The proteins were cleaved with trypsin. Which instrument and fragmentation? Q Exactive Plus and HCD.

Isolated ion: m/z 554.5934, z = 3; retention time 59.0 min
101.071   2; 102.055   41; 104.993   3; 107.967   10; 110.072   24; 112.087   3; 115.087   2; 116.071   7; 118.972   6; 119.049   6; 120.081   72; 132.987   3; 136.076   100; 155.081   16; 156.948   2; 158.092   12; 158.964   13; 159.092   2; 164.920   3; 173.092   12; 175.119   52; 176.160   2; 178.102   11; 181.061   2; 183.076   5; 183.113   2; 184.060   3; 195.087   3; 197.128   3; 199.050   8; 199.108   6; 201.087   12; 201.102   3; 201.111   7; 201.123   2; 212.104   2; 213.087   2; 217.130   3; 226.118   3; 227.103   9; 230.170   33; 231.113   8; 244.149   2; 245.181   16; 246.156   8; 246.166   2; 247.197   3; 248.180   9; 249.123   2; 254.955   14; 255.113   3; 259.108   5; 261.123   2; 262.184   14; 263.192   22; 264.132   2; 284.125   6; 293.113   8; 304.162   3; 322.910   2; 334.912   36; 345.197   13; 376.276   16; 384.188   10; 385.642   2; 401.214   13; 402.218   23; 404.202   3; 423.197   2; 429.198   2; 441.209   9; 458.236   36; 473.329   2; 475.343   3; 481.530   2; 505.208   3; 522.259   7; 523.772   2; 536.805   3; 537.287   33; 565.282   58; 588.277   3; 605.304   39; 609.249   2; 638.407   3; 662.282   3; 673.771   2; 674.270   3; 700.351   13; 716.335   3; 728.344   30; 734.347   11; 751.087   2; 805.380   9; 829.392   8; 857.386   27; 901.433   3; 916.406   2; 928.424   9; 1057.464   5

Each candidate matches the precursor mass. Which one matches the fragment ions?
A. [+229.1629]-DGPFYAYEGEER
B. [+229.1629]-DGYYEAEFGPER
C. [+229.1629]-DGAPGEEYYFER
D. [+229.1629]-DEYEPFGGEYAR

B

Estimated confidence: confident, 99%
Ions assigned: imm. E 102.055 | imm. R-NH3 112.087 | imm. F 120.081 | imm. Y 136.076 | int(GP) 155.081 | y1-NH3 158.092 | int(EA-CO) 173.092 | y1 175.119 | int(EA-H2O) 183.076 | int(PE-CO) 199.108 | int(EA) 201.087 | y3^2+ 201.111 | int(PE) 227.103 | cleaved tag 230.170 | int(GPE) 284.125 | int(YE) 293.113 | y2 304.162 | b1 345.197 | y3-NH3 384.188 | y3 401.214 | b2 402.218 | y4-NH3 441.209 | y4 458.236 | a3 537.287 | b3 565.282 | y5-NH3 588.277 | y5 605.304 | a4 700.351 | y6-H2O 716.335 | b4 728.344 | y6 734.347 | y7 805.380 | a5 829.392 | b5 857.386 | b6 928.424 | b7 1057.464